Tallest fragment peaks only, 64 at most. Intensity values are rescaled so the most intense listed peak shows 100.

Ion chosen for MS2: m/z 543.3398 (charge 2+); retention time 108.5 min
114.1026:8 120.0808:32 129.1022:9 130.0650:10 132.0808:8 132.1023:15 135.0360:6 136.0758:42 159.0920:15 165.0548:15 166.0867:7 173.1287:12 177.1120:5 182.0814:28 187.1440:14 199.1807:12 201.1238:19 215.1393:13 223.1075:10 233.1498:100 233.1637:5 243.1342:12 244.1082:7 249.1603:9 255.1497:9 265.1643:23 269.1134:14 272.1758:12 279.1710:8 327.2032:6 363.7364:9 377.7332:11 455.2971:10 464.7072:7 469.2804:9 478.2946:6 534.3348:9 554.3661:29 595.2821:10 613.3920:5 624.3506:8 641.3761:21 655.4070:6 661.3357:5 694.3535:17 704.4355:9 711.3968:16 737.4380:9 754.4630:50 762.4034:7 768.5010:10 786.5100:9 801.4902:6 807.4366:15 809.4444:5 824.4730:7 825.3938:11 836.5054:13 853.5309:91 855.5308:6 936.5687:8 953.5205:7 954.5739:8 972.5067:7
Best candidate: WLKNVLVTL
P(correct): 0.99
Competing matches: none
Molecular formula: C53H88N12O12 | Monoisotopic mass: 1084.6645 Da | Matched intensity: 49% | Bond coverage: 5 of 8 | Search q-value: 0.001 | Species: Homo sapiens | Neutral mass: 1084.665 Da
Ion assignments: 132.1023 y1; 159.0920 immonium W; 173.1287 int(VT-28); 201.1238 int(VT); 215.1393 y2-18; 233.1498 y2; 272.1758 a2; 327.2032 int(NVL); 377.7332 b6^2+; 455.2971 int(LKNV); 469.2804 b8-17^2+; 534.3348 prec-18^2+; 624.3506 b5-17; 641.3761 b5; 737.4380 b6-17; 754.4630 b6; 768.5010 y7-18; 786.5100 y7; 836.5054 b7-17; 853.5309 b7; 936.5687 b8-18; 954.5739 b8

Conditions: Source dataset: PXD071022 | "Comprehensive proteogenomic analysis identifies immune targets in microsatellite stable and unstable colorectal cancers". The sample was obtained from Homo sapiens. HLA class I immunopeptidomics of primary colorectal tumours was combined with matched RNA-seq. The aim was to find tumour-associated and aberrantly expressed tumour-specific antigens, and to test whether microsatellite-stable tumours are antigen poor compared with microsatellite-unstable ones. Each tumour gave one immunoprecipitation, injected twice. Sample details: material: primary tumor tissue (colon); clinical group: colorectal adenocarcinoma; extract: HLA class I peptides (W6/32 immunoprecipitation). Was there a digestion step? No, the peptides were measured without protease treatment. Instrument | Orbitrap Ascend.